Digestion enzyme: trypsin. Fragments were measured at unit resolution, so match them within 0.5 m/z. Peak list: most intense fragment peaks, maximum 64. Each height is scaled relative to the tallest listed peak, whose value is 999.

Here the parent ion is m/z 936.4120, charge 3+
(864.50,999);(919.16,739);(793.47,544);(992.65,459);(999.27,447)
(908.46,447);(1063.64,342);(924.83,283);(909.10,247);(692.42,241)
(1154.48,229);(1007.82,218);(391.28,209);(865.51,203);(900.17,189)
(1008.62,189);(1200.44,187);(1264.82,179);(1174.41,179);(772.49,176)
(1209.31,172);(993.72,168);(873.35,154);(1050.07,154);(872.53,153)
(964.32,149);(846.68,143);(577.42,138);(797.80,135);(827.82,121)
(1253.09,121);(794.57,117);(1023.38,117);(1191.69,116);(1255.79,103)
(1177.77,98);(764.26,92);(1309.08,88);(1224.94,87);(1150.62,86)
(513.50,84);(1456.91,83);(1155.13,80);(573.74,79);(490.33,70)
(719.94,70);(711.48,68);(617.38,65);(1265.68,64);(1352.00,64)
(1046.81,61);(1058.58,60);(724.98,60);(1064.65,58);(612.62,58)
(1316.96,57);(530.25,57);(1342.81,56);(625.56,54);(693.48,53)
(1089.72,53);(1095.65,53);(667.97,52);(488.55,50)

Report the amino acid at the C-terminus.
R, that is, arginine.

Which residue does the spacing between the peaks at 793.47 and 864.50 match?
The interval measures 71.03 and matches alanine (A), residue mass 71.04.

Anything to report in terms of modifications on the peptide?
Modifications to report: none.

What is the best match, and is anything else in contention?
SSNATSKDESFTSNSSNAQATDSVSER (0.99)

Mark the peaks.
y3 = 391.28, y4 = 490.33, b6-H2O = 530.25, y5 = 577.42, y6 = 692.42, y6 M+1 = 693.48, b14-H2O^2+ = 719.94, b15^2+ = 772.49, y7 = 793.47, y7 M+1 = 794.57, y16^2+ = 827.82, y8 = 864.50, y8 M+1 = 865.51, b17^2+ = 873.35, b18^2+ = 908.46, y9 = 992.65, y9 M+1 = 993.72, b20-H2O^2+ = 999.27, b21^2+ = 1058.58, y10 = 1063.64, y10 M+1 = 1064.65, b23-H2O^2+ = 1150.62, b11 = 1154.48, y22^2+ = 1174.41, y11 = 1177.77, b24^2+ = 1209.31, y23^2+ = 1224.94, b13 = 1342.81

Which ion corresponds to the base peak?
It is y8 at m/z 864.50: the last 8 residues (ATDSVSER), charge 1+.

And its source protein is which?
Cell division protein FtsZ (ftsZ, P0A031), residues 338 to 364 (not unique: other genes encoding it, 1).

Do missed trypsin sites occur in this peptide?
1, after K7.